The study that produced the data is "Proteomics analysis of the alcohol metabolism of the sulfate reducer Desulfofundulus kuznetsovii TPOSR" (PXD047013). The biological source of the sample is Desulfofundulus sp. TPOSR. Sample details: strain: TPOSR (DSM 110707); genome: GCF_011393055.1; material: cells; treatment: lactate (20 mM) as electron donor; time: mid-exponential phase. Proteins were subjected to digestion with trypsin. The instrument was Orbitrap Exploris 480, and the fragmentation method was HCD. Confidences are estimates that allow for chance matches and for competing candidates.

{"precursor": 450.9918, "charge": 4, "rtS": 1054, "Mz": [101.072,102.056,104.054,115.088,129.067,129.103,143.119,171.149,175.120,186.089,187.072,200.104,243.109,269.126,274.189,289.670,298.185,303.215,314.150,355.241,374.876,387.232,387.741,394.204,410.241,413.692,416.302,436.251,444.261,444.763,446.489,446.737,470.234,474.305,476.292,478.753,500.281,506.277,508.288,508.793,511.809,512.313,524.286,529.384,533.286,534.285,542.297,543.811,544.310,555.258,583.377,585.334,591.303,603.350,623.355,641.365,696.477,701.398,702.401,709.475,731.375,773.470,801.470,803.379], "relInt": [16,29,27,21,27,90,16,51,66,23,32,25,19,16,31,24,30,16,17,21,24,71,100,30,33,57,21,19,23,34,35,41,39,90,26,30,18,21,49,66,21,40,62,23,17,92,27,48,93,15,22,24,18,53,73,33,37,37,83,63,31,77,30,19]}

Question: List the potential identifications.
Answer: GERPDRDLKMESLVR 99%

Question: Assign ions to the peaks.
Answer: immonium E = 102.056 | immonium M = 104.054 | y1 = 175.120 | b2 = 187.072 | b5-H2O²⁺ = 269.126 | y2 = 274.189 | b7²⁺ = 413.692 | precursor-H2O⁴⁺ = 446.489 | precursor-NH3⁴⁺ = 446.737 | b8²⁺ = 470.234 | y4 = 474.305 | b9²⁺ = 534.285 | b5 = 555.258 | y5-H2O = 585.334 | y5 = 603.350

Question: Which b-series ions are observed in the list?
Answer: b2, b5, b7, b8 and b9.

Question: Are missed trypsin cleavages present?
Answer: The number of missed sites is 2: after R6 and K9.